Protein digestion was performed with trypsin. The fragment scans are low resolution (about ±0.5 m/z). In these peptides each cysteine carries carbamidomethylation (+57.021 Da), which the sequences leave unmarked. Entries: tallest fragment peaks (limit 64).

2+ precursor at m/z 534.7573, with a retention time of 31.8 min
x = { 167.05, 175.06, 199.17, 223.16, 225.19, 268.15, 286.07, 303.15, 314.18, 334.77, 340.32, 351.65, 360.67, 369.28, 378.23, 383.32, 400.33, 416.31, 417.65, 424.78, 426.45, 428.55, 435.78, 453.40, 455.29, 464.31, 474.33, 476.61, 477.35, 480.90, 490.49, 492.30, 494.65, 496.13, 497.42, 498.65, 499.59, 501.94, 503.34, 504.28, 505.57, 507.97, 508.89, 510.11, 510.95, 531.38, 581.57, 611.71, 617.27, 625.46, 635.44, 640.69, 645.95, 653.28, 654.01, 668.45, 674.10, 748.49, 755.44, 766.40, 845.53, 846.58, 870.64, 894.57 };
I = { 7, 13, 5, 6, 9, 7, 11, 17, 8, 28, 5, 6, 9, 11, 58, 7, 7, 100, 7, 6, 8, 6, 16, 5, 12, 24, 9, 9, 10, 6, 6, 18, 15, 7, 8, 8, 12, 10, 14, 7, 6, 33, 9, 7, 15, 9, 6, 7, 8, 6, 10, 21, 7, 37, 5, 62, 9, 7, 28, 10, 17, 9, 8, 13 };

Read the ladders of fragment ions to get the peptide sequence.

With m/z 534.7573 and charge 2+, the precursor has a neutral mass of 1067.500 Da.

Reading the y ions from the C-terminus, with water plus a proton (19.018) as the start:
y1 175.06: +156.04 = R
y2 303.15: +128.09 = K/Q
y3 416.31: +113.16 = L/I
y4 531.38: +115.07 = D
y5 668.45: +137.07 = H
y6 755.44: +86.99 = S
Step from the last y ion to MH+: 313.07 = unidentified residues

b series from the N-terminal end, starting value H+ (1.007):
b2 199.17: +198.16 = a mass that would fit P + T, or V + V
b3 314.18: +115.01 = D
b? 653.28: +339.10 = unidentified residues
b? 766.40: +113.12 = L/I
b? 894.57: +128.17 = K/Q
How far from the last b ion to MH+ minus water? 155.93 = R

The steps fix [198.16 Da]DSHDL(K/Q)R, where a mass stands for residues that they leave open. L = Leu or Ile.

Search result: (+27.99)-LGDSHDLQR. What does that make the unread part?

198.16 = (+27.99)-LG (calculated 198.100)
Calculated mass 1067.500 Da; observed 1067.500 Da.

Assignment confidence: very likely, 90%
Peak annotations: 175.06 (y1), 303.15 (y2), 416.31 (y3), 531.38 (y4), 668.45 (y5), 334.77 (y5++), 755.44 (y6), 378.23 (y6++), 435.78 (y7++), 464.31 (y8++), 199.17 (b2), 314.18 (b3), 653.28 (b6), 766.40 (b7), 894.57 (b8), 383.32 (b4-H2O), 748.49 (b7-H2O)